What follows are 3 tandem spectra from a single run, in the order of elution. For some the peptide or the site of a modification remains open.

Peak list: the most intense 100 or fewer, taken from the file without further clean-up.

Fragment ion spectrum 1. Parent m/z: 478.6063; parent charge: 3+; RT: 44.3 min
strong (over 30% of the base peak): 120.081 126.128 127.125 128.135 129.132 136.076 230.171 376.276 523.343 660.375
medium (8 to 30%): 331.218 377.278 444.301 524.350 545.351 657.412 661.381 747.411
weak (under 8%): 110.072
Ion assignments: 136.076 = imm Y, 128.135 = reporter ion, 129.132 = reporter ion, 127.125 = reporter ion, 126.128 = reporter ion, 376.276 = y1, 120.081 = imm F, 523.343 = y2, 660.375 = b4, 230.171 = cleaved tag, 331.218 = b1, 661.381 = b4 M+1, 524.350 = y2 M+1, 377.278 = y1 M+1, 444.301 = b2, 747.411 = b5, 545.351 = b3
Proposed sequence: (tmt)-TLTDSYFK(tmt) via the M+1 peak (very strong, 99%)
Elemental formula: C61[13C]8H107N11[15N]2O19; Intensity explained: 98%; Order taken from the database: none

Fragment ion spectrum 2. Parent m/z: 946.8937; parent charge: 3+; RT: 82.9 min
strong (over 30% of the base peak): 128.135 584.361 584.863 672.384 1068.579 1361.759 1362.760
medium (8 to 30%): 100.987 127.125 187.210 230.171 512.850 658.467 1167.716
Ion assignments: 128.135 = reporter ion, 584.361 = b7^2+, 584.863 = b7^2+ M+1, 1362.760 = y13 M+1, 1361.759 = y13, 672.384 = y6, 1068.579 = y10, 230.171 = cleaved tag, 127.125 = reporter ion, 1167.716 = b7, 658.467 = b2
Proposed sequence: (tmt)-AK(tmt)PSPIDPVIPPVPLGEPPVGFR via the M+1 peak (weak, 60%); other (weak, 40%)

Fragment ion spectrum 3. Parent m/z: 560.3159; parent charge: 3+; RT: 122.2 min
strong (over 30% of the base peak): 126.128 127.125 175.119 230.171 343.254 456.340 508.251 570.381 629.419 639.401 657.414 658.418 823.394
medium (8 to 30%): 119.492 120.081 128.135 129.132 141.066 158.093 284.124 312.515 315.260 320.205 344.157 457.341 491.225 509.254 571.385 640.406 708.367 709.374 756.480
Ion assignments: 570.381 = b3, 657.414 = b4, 343.254 = b1, 508.251 = y4, 639.401 = b4-18, 456.340 = b2, 230.171 = cleaved tag, 126.128 = reporter ion, 629.419 = a4, 175.119 = y1, 823.394 = y7, 127.125 = reporter ion, 658.418 = b4 M+1, 708.367 = y6, 756.480 = b5, 571.385 = b3 M+1, 158.093 = y1-17, 129.132 = reporter ion, 509.254 = y4 M+1, 120.081 = imm F, 640.406 = b4-18 M+1, 128.135 = reporter ion, 709.374 = y6 M+1, 491.225 = y4-17, 457.341 = b2 M+1, 315.260 = a1, 344.157 = y3-17
Proposed sequence: (tmt)-LLNSVVDSLFGER via the M+1 peak (very strong, 99%)
Elemental formula: C72[13C]4H125N18[15N]O23; Intensity explained: 94%; Order taken from the database: S8-L9, F10-E12

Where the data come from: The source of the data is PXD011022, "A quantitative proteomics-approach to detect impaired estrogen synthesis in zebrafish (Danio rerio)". The specimen is from Danio rerio. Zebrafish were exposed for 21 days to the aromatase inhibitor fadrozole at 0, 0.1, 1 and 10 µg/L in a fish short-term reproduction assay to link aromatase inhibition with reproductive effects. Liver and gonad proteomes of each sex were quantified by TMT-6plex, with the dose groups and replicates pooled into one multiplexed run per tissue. Conditions of this sample: material: liver; time: 21 days exposure. The sample was digested using trypsin. The mass spectrometer used for acquisition was Q Exactive.